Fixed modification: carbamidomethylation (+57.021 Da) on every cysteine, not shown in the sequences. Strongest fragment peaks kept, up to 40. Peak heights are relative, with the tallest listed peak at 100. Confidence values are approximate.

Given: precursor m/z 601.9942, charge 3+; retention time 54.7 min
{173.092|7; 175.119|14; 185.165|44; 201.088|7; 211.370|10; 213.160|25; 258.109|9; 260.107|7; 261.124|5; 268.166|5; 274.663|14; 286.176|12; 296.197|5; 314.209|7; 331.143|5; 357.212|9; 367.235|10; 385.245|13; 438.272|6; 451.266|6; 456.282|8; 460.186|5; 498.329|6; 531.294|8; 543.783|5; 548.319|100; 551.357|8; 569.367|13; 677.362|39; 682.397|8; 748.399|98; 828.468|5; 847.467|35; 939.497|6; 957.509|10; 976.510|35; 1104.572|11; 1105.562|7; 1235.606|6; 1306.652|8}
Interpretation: VLTAIAMQEVAEPYIR, probability 99%
Modified residues: none | Formula: C81H134N20O24S | Calculated monoisotopic mass: 1802.9601 Da | Explained intensity: 95% | Bonds covered: 13 of 15 | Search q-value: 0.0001 | Taxon: Synechocystis sp. | Neutral mass: 1802.961 Da
Labelled peaks:
{173.092|7 "int(TA)"; 175.119|14 "y1"; 185.165|44 "a2"; 201.088|7 "int(AE)"; 211.370|10 "?"; 213.160|25 "b2"; 258.109|9 "int(QE)"; 260.107|7 "int(MQ)"; 261.124|5 "int(PY)"; 268.166|5 "int(LTA-H2O)"; 274.663|14 "y4²⁺"; 286.176|12 "int(LTA)"; 296.197|5 "b3-H2O"; 314.209|7 "b3"; 331.143|5 "int(AMQ)"; 357.212|9 "int(TAIA)"; 367.235|10 "b4-H2O"; 385.245|13 "b4"; 438.272|6 "?"; 451.266|6 "y3"; 456.282|8 "?"; 460.186|5 "int(AMQE)"; 498.329|6 "b5"; 531.294|8 "y4-NH3"; 543.783|5 "y9-H2O²⁺"; 548.319|100 "y4"; 551.357|8 "b6-H2O"; 569.367|13 "b6"; 677.362|39 "y5"; 682.397|8 "b7-H2O"; 748.399|98 "y6"; 828.468|5 "b8"; 847.467|35 "y7"; 939.497|6 "b9-H2O"; 957.509|10 "b9"; 976.510|35 "y8"; 1104.572|11 "y9"; 1105.562|7 "?"; 1235.606|6 "y10"; 1306.652|8 "y11"}

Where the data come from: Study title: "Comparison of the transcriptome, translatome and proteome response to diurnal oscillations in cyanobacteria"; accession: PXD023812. Taxonomy: Synechocystis sp. PCC 6803 substr. GT-I. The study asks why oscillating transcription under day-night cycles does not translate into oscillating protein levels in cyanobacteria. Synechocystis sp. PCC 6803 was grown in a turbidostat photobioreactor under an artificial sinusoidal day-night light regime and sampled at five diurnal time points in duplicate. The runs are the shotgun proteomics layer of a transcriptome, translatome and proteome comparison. Bead-beating lysis in 8 M urea/TEAB, DTT/CAA reduction-alkylation, Lys-C then trypsin digestion, C18 Sep-Pak cleanup; nanoLC on 50 cm C18 column, 90 min gradient, Q Exactive HF data-dependent Top 8 acquisition. Sample conditions: strain: PCC 6803 substrain GT-I; material: cells; medium: BG-11; setting: turbidostat photobioreactor, artificial day-night light regime, 7% CO2. Proteolysis: trypsin. Tandem mass spectra were obtained on Q Exactive HF by means of HCD fragmentation.